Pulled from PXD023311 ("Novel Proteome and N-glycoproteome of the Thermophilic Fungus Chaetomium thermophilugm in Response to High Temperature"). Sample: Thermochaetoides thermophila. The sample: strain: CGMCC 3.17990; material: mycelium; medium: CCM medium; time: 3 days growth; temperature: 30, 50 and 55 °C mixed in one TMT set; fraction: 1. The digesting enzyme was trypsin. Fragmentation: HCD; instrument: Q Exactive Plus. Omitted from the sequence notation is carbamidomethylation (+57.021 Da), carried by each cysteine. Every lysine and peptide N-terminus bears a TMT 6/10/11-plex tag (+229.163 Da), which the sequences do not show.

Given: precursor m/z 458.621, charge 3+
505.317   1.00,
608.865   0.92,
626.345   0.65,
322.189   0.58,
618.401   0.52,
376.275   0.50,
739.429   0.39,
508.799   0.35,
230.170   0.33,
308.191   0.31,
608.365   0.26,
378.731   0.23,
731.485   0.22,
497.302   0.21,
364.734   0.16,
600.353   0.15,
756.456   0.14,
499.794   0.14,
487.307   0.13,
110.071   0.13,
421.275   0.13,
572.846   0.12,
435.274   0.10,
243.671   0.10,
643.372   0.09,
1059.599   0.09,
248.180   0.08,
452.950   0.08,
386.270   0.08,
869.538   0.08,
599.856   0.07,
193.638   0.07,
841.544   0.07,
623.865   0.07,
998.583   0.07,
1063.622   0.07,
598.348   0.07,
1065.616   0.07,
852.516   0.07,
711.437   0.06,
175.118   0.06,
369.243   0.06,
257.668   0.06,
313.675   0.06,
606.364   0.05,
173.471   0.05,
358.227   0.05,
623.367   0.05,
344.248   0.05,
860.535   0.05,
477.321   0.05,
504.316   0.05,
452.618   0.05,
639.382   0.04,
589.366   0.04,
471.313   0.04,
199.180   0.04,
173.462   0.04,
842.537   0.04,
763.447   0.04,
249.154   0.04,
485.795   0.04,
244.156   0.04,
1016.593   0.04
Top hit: RQELIEK
Reliability: firm
Molecular formula: C55[13C]8H110N14[15N]2O17
Calculated monoisotopic mass: 1372.8444 Da
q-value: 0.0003
Taxon: Chaetomium thermophilum
Observed mass: 1372.841 Da
Order taken from the database: none
Peaks accounted for: 376.28 = y(1), 505.32 = y(2), 618.40 = y(3), 731.49 = y(4), 860.54 = y(5), 386.27 = b(1), 193.64 = b(1)^2, 257.67 = b(2)^2, 643.37 = b(3), 322.19 = b(3)^2, 756.46 = b(4), 378.73 = b(4)^2, 869.54 = b(5), 435.27 = b(5)^2, 998.58 = b(6), 499.79 = b(6)^2, 487.31 = y(2)-H2O, 244.16 = y(2)-H2O^2, 485.80 = y(6)-H2O^2, 497.30 = b(2)-NH3, 249.15 = b(2)-NH3^2, 626.35 = b(3)-NH3, 313.68 = b(3)-NH3^2, 739.43 = b(4)-NH3, 852.52 = b(5)-NH3, 841.54 = a(5), 452.62 = p-H2O^3, 452.95 = p-NH3^3, 230.17 = intact tag